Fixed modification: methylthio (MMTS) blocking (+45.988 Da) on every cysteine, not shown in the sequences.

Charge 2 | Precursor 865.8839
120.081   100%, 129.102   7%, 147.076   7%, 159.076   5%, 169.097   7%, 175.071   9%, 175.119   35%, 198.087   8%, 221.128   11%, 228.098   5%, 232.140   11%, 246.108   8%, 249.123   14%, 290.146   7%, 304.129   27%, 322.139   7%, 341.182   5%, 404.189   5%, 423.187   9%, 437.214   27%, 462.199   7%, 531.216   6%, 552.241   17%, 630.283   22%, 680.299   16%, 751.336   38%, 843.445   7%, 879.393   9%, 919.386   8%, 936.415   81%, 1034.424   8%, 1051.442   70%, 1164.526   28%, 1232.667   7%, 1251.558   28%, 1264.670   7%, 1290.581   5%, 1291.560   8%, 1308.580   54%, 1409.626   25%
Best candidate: SSFTGSLDGQAQDFDR (prob. 99%)
Molecular formula: C72H107N21O29
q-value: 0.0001
Fragment annotation: Imm-F at 120.081, a2 at 147.076, internal TG at 159.076, b2 at 175.071, y1 at 175.119, internal FT-CO at 221.128, internal TGS-H2O at 228.098, internal TGS at 246.108, internal FT at 249.123, y2 at 290.146, b3-H2O at 304.129, b3 at 322.139, b4 at 423.187, y3 at 437.214, b5-H2O at 462.199, y4 at 552.241, y5 at 680.299, y6 at 751.336, y7 at 879.393, y8-NH3 at 919.386, y8 at 936.415, y9 at 1051.442, y10 at 1164.526, y11 at 1251.558, y12-H2O at 1290.581, y12-NH3 at 1291.560, y12 at 1308.580, y13 at 1409.626

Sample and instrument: Species: Marchantia polymorpha. Protein cleavage by trypsin. Spectra were recorded on Orbitrap Exploris 480 using HCD fragmentation.